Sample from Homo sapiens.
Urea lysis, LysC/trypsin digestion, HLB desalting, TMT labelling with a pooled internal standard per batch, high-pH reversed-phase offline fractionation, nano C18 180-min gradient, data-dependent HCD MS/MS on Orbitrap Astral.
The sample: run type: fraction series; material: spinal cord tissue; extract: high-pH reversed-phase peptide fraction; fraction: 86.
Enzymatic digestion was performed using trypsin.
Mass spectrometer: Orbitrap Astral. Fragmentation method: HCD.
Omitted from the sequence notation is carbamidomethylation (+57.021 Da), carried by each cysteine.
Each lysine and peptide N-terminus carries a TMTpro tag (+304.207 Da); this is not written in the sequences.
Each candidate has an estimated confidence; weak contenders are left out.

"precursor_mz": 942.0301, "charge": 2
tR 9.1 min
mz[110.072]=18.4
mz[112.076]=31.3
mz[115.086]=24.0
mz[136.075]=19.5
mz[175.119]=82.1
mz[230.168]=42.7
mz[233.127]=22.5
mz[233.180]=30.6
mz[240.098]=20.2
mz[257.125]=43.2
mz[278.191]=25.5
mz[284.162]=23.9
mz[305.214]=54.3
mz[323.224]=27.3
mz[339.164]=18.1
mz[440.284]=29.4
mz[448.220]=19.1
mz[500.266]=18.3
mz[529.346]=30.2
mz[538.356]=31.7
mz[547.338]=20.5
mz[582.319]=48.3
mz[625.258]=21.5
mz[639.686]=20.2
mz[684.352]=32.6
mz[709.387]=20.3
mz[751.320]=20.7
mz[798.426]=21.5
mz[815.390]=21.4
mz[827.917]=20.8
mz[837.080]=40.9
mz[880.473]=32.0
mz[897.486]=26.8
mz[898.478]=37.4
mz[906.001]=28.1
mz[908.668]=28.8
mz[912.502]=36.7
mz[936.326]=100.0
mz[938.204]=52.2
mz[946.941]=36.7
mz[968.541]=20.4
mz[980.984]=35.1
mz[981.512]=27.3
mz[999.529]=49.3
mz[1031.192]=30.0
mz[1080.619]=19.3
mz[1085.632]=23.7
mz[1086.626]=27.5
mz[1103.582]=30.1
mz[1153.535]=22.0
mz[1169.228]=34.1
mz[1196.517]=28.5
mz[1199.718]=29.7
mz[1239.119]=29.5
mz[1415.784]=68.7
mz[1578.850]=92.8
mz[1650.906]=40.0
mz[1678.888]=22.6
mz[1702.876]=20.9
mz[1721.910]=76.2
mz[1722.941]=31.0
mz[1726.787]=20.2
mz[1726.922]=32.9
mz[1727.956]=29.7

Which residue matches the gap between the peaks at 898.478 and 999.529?
That is a gap of 101.051, so it matches threonine (T) (residue mass 101.048).

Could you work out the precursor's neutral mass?
Subtract 1.00728 from the m/z and multiply the result by 2: 1882.046 Da.

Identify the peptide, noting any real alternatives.
YSELTTVQQQLIR (prob. 0.99)

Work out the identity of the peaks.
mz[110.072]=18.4 unknown
mz[112.076]=31.3 unknown
mz[115.086]=24.0 unknown
mz[136.075]=19.5 Y immonium
mz[175.119]=82.1 y1
mz[230.168]=42.7 unknown
mz[233.127]=22.5 unknown
mz[233.180]=30.6 unknown
mz[240.098]=20.2 unknown
mz[257.125]=43.2 unknown
mz[278.191]=25.5 unknown
mz[284.162]=23.9 unknown
mz[305.214]=54.3 intact tag
mz[323.224]=27.3 unknown
mz[339.164]=18.1 unknown
mz[440.284]=29.4 a1
mz[448.220]=19.1 unknown
mz[500.266]=18.3 unknown
mz[529.346]=30.2 y4
mz[538.356]=31.7 unknown
mz[547.338]=20.5 unknown
mz[582.319]=48.3 unknown
mz[625.258]=21.5 unknown
mz[639.686]=20.2 unknown
mz[684.352]=32.6 b3
mz[709.387]=20.3 unknown
mz[751.320]=20.7 unknown
mz[798.426]=21.5 unknown
mz[815.390]=21.4 unknown
mz[827.917]=20.8 unknown
mz[837.080]=40.9 unknown
mz[880.473]=32.0 b5-H2O
mz[897.486]=26.8 unknown
mz[898.478]=37.4 b5
mz[906.001]=28.1 unknown
mz[908.668]=28.8 unknown
mz[912.502]=36.7 unknown
mz[936.326]=100.0 unknown
mz[938.204]=52.2 unknown
mz[946.941]=36.7 unknown
mz[968.541]=20.4 unknown
mz[980.984]=35.1 unknown
mz[981.512]=27.3 b6-H2O
mz[999.529]=49.3 b6
mz[1031.192]=30.0 unknown
mz[1080.619]=19.3 unknown
mz[1085.632]=23.7 unknown
mz[1086.626]=27.5 y9
mz[1103.582]=30.1 unknown
mz[1153.535]=22.0 unknown
mz[1169.228]=34.1 unknown
mz[1196.517]=28.5 unknown
mz[1199.718]=29.7 y10
mz[1239.119]=29.5 unknown
mz[1415.784]=68.7 y12
mz[1578.850]=92.8 unknown
mz[1650.906]=40.0 unknown
mz[1678.888]=22.6 unknown
mz[1702.876]=20.9 unknown
mz[1721.910]=76.2 unknown
mz[1722.941]=31.0 unknown
mz[1726.787]=20.2 unknown
mz[1726.922]=32.9 unknown
mz[1727.956]=29.7 unknown

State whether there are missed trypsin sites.
No.

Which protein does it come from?
Exportin-T (XPOT, O43592), residues 68 to 80.

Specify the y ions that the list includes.
y1, y4, y9, y10 and y12.

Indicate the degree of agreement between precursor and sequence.
Calculated m/z: 942.0315; error: -1.5 ppm.